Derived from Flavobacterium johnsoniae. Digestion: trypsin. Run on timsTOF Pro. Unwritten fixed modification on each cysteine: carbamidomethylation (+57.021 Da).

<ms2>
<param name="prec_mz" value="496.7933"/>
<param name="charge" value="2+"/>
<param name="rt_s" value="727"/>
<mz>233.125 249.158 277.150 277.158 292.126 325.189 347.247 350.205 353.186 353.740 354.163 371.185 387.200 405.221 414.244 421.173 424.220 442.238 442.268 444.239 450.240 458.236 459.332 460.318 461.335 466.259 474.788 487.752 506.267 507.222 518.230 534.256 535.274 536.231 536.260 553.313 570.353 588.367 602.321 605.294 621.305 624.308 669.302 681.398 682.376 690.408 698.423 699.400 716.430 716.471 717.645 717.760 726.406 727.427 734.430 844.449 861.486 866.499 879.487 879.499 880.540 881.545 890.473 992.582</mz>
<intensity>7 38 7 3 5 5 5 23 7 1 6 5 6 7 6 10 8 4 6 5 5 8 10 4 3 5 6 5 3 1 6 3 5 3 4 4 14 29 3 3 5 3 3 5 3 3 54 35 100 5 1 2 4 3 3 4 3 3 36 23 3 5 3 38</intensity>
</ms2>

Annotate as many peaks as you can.
459.332: y4+, 588.367: y5+ +E, 716.430: y6+ +Q, 879.499: y7+ +Y, 277.158: b2+ +LY, 405.221: b3+ +Q, 534.256: b4+ +E, 570.353: y5-H2O+, 698.423: y6-H2O+, 699.400: y6-NH3+, 350.205: y6-NH3++, 861.486: y7-H2O+, 387.200: b3-H2O+, 249.158: a2+, 506.267: a4+, 992.582: prec+, 421.173: internal-YQE, 442.268: internal-EIAK

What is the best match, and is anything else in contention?
1. LYQEIAKK - 95%

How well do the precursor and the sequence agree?
The m/z should be 496.7924 in theory, so the error is +1.8 ppm.